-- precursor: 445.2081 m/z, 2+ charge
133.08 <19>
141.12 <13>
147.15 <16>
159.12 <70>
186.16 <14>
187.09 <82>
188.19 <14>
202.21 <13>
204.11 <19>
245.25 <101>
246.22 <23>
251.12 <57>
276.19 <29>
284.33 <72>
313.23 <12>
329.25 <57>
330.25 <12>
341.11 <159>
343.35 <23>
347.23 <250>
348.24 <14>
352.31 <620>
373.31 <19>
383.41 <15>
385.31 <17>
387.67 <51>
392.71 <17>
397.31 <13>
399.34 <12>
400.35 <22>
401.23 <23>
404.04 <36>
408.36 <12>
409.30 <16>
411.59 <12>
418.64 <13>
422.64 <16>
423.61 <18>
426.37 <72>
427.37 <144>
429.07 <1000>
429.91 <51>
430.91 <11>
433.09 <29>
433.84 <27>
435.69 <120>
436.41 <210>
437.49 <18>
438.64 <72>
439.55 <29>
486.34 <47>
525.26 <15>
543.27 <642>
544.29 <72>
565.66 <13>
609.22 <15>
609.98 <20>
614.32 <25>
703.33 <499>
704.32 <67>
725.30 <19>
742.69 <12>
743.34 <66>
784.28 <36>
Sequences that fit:
1) C(+57.02)ENIPKE, 0.25
Measured neutral mass: 888.402 Da
Assigned peaks: 276.19 y2, 486.34 y4, 404.04 b3, 614.32 b5, 436.41 p-H2O^2

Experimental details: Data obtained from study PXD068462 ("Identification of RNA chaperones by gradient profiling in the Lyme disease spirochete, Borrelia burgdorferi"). The sample is from Borreliella burgdorferi. Sample conditions: run type: fraction series; strain: B31-5A4; material: cell lysate; medium: BSK-II medium; extract: glycerol gradient 10-40% fraction; fraction: fraction 1. The proteins were cleaved with trypsin. Spectra were acquired by CID fragmentation; the instrument was LTQ Orbitrap Velos. Fragments were measured at unit resolution, so match them within 0.5 m/z.